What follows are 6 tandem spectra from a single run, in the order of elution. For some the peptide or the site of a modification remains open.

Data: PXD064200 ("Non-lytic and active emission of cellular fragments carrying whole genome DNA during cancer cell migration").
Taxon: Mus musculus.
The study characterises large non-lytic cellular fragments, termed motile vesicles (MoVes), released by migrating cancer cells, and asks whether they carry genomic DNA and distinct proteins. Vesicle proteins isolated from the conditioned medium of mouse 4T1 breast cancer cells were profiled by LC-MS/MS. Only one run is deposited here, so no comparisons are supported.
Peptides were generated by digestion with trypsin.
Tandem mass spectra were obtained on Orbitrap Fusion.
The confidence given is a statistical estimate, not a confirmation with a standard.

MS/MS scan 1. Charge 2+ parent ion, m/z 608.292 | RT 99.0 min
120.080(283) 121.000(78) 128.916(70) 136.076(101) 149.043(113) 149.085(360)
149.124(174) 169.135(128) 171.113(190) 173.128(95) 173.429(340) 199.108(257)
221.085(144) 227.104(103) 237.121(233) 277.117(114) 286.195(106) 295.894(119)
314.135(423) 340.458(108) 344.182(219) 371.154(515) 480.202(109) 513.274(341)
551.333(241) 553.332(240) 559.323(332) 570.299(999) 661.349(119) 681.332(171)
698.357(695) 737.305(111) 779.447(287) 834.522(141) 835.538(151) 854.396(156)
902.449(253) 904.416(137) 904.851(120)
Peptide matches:
  (fo)-GLDGFQGPSGPR (high)
Mods: formylation on the N-terminus; Chemical formula: C52H78N16O18; Cleavages seen: 6 of 11; From protein: Collagen alpha-2(IV) chain (Col4a2, P08122); Observed mass: 1214.569 Da
Assignments: [(120.080, "immonium F"), (171.113, "a2"), (199.108, "b2"), (314.135, "b3"), (371.154, "b4"), (513.274, "y5"), (570.299, "y6"), (681.332, "y7-NH3"), (698.357, "y7"), (902.449, "y9")]

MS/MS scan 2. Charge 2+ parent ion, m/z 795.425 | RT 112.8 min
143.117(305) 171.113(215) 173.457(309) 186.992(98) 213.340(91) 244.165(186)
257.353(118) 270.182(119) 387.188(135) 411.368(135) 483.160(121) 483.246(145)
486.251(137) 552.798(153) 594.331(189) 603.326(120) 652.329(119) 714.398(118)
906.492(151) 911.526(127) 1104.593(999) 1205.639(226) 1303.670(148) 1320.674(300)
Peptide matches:
  GLVDTPTGYIESLPK (high)
Mods: none; Chemical formula: C72H116N16O24; Cleavages seen: 6 of 14; From protein: Nucleosome assembly protein 1-like 1 (Nap1l1, P28656); Observed mass: 1588.835 Da
Assignments: [(143.117, "a2"), (171.113, "b2"), (244.165, "y2"), (270.182, "b3"), (486.251, "b5"), (552.798, "y10 2+"), (603.326, "y11 2+"), (652.329, "y12-NH3 2+"), (906.492, "y8"), (1104.593, "y10"), (1205.639, "y11"), (1320.674, "y12")]

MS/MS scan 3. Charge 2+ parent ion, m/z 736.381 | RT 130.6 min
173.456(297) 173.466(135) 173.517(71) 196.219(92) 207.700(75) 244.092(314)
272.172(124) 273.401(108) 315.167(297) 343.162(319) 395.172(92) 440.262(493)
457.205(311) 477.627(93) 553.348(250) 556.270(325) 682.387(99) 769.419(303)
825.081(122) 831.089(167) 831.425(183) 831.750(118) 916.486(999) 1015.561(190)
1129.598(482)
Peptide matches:
  (fo)-TNVNVFSELPAPR (high)
Mods: formylation on the N-terminus; Chemical formula: C65H102N18O21; Cleavages seen: 9 of 12; From protein: Retinoic acid-induced protein 3 (Gprc5a, Q8BHL4); Observed mass: 1470.747 Da
Assignments: [(244.092, "b2"), (272.172, "y2"), (315.167, "a3"), (343.162, "b3"), (440.262, "y4"), (457.205, "b4"), (553.348, "y5"), (556.270, "b5"), (682.387, "y6"), (769.419, "y7"), (916.486, "y8"), (1015.561, "y9"), (1129.598, "y10")]

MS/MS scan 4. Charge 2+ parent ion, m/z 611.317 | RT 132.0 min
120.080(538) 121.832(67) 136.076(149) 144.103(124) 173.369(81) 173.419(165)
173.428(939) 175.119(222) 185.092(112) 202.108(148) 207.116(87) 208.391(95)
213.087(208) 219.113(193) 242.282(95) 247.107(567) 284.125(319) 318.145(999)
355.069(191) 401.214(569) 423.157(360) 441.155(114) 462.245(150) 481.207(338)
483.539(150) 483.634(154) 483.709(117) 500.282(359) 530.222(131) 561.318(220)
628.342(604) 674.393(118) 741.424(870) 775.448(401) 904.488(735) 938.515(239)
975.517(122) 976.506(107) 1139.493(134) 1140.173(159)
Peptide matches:
  (fo)-AFAYLQVPER (high)
Mods: formylation on the N-terminus; Chemical formula: C57H84N14O16; Cleavages seen: 7 of 9; From protein: Basement membrane-specific heparan sulfate proteoglycan core protein (Hspg2, Q05793); Observed mass: 1220.619 Da
Assignments: [(120.080, "immonium F"), (136.076, "immonium Y"), (175.119, "y1"), (219.113, "a2"), (247.107, "b2"), (318.145, "b3"), (401.214, "y3"), (481.207, "b4"), (500.282, "y4"), (628.342, "y5"), (741.424, "y6"), (904.488, "y7"), (975.517, "y8")]

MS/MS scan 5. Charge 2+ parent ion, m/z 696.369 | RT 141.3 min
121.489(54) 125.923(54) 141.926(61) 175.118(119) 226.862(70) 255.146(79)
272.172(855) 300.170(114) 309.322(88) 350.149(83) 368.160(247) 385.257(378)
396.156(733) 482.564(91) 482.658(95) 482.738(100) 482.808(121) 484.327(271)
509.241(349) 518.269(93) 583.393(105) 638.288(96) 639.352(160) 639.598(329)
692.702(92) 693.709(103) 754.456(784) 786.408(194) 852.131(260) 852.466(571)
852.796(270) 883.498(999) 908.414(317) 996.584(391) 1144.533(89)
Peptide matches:
  (fo)-YGFIEGNVVIPR (high)
Mods: formylation on the N-terminus; Chemical formula: C65H98N16O18; Cleavages seen: 8 of 11; From protein: CD44 antigen (Cd44, P15379); Observed mass: 1390.723 Da
Assignments: [(175.118, "y1"), (255.146, "y2-NH3"), (272.172, "y2"), (368.160, "a3"), (385.257, "y3"), (396.156, "b3"), (484.327, "y4"), (509.241, "b4"), (583.393, "y5"), (638.288, "b5"), (754.456, "y7"), (883.498, "y8"), (908.414, "b8"), (996.584, "y9")]

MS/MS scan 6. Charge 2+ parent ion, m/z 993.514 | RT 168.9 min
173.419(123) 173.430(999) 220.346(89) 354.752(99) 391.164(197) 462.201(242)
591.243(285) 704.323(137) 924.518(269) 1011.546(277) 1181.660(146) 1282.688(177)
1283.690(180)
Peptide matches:
  (fo)-NTFAEITGLSPGVTYLFK (very low)
Observed mass: 1985.013 Da
Assignments: [(391.164, "b3"), (462.201, "b4"), (591.243, "b5"), (704.323, "b6"), (924.518, "y8"), (1011.546, "y9"), (1181.660, "y11"), (1282.688, "y12"), (1283.690, "y12 M+1")]